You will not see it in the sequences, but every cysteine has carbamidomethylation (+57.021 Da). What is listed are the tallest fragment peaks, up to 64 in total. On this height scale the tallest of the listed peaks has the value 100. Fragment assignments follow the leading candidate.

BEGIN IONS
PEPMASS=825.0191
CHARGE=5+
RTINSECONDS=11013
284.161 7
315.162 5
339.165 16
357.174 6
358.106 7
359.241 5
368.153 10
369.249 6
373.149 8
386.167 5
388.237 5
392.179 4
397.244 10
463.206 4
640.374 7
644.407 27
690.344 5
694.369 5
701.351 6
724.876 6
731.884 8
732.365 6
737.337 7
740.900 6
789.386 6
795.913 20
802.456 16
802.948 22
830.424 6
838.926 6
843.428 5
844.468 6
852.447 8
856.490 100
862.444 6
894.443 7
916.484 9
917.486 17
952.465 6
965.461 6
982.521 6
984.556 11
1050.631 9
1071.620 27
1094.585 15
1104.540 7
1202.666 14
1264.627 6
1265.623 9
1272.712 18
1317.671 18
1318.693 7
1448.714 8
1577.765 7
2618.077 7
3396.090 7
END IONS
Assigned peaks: internal QVE-18 (339.165), internal QVE (357.174), y3 (359.241), internal QEQ-18 (368.153), internal QEQ (386.167), y6 (644.407), y13^2 (724.876), b12^2 (731.884), y14^2 (789.386), b13^2 (795.913), y15-17^2 (830.424), y15^2 (838.926), b14^2 (852.447), y8 (856.490), y16-17^2 (894.443), b15^2 (916.484), y10 (1071.620), y11 (1202.666), y22^2 (1265.623), y12 (1317.671), y13 (1448.714), y14 (1577.765)
Putative peptide: KVHEEEIRELQAQLQEQQVQVEMDMSKPDLTAALR isolated at M+1 [weak, 55%]; else KVHEEEIRELQAQLQEQQVQ(deam)VEMDMSKPDLTAALR [very weak, 10%]; else KVHEEEIRELQAQLQEQQ(deam)VQVEMDMSKPDLTAALR [very weak, 10%]; else KVHEEEIRELQAQLQEQ(deam)QVQVEMDMSKPDLTAALR [very weak, 10%]
Protein: Desmin (DES, P17661)
Residues: 241-275
Species: Homo sapiens
Precursor neutral mass: 4120.059 Da (M+1 peak)

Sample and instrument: Organism(s): Homo sapiens. Sample conditions: material: colon mucosa biopsy; clinical group: rheumatoid arthritis, gastrointestinal healthy; method: label-free LC-MS/MS, Q Exactive Plus, positive DDA. Digestion: trypsin. Note that fragmentation was by HCD.